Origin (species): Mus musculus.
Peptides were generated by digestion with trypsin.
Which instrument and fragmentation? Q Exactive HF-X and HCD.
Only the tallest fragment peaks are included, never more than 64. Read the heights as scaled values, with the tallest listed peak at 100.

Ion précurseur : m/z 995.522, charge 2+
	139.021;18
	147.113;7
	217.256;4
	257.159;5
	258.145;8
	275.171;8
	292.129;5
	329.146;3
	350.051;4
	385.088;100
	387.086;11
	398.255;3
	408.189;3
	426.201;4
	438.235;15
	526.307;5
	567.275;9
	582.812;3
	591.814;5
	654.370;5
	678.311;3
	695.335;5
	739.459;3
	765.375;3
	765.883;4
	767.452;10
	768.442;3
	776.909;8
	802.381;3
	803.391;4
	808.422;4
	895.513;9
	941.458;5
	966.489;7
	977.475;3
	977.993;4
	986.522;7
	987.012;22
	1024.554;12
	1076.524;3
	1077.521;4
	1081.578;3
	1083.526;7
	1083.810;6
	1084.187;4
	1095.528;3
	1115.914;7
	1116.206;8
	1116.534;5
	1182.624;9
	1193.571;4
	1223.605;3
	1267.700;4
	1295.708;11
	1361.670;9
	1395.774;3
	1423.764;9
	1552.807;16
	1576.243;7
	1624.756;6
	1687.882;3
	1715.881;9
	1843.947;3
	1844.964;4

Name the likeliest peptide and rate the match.
RQLQQLQEGTLQEYQK
Chance of being right: 99%

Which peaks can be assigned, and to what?
147.113: y(1)+
257.159: y(2)-H2O+
258.145: y(2)-NH3+
275.171: y(2)+
292.129: internal-YQ
398.255: b(3)+
438.235: y(3)+
526.307: b(4)+
567.275: y(4)+
582.812: b(10)-H2O++
591.814: b(10)++
654.370: b(5)+
678.311: y(5)-NH3+
695.335: y(5)+
739.459: a(6)+
767.452: b(6)+
776.909: b(13)++
808.422: y(6)+
895.513: b(7)+
966.489: y(8)+
986.522: precursor-H2O++
987.012: precursor-NH3++
1024.554: b(8)+
1077.521: y(9)-H2O+
1081.578: b(9)+
1095.528: y(9)+
1182.624: b(10)+
1223.605: y(10)+
1295.708: b(11)+
1395.774: a(12)+
1423.764: b(12)+
1552.807: b(13)+
1687.882: y(14)-H2O+
1715.881: b(14)+
1843.947: b(15)+
1844.964: b(15)+ isotope

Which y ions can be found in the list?
y1, y2, y3, y4, y5, y6, y8, y9 and y10.

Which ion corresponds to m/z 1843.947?
The annotation at m/z 1843.947 is b(15)+, which stands for the first 15 residues (RQLQQLQEGTLQEYQ), charge 1+.